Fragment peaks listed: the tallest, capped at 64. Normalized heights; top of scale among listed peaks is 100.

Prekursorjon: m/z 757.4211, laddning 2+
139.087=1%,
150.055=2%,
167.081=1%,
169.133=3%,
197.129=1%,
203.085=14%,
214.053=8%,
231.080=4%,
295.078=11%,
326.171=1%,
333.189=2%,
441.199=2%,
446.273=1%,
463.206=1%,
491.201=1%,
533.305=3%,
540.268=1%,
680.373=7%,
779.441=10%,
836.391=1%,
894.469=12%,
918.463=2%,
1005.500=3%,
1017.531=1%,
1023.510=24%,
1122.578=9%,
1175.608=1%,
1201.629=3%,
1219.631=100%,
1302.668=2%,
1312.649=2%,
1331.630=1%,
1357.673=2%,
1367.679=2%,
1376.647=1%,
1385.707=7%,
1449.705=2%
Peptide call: NVVALVSGGNVDLTR
How sure: 0.60
Other contenders: something unlisted, 0.40
Observed mass: 1512.828 Da
Labelled peaks: b9-H2O at 779.441, b10-NH3 at 894.469, y9 at 918.463, y10 at 1017.531

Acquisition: This sample is of Staphylococcus aureus origin. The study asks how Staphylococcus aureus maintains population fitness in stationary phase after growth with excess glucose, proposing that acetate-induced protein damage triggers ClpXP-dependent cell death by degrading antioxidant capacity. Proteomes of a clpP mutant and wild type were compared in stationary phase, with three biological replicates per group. Protease: trypsin. Analysis was carried out on Orbitrap Fusion Lumos.